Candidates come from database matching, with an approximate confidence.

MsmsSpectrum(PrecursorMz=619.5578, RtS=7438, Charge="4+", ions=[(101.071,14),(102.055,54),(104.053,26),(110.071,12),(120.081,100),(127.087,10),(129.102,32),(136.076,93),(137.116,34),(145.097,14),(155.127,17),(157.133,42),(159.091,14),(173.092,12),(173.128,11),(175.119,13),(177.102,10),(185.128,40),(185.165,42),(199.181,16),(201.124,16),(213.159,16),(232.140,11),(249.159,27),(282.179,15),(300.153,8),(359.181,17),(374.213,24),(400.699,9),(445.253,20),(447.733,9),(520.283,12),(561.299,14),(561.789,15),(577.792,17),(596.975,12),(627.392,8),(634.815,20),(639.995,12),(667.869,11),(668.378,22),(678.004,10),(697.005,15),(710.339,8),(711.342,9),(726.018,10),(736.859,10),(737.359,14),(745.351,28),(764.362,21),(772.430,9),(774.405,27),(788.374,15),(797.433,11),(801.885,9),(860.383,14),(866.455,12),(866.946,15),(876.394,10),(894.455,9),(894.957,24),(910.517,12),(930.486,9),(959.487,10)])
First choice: LADSGDGAGPSPEEKDFLKTVEGR, fairly confident
Modified residues: none
Formula: C105H167N29O40
Calculated mass: 2474.1925 Da
Precursor error: +3.9 ppm
Bonds covered: 11 of 23
Protein's organism: Homo sapiens
Fragment annotation: 175.119 = y1+, 232.140 = y2+, 561.299 = y5+, 774.405 = y13++, 866.455 = y15++, 894.957 = y16++, 596.975 = y16+++, 930.486 = y17++, 678.004 = y19+++, 697.005 = y20+++, 726.018 = y21+++, 764.362 = y22+++, 185.128 = b2+, 300.153 = b3+, 157.133 = a2+, 102.055 = Imm-E, 120.081 = Imm-F

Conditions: In terms of species, the sample is from Homo sapiens. Recorded for this sample: material: prostate tissue (FFPE radical prostatectomy); extract: whole cell protein extract, SAX fractionated; method: Super-SILAC spike-in reference, Q Exactive. Proteins were digested with trypsin. The data were collected using HCD fragmentation.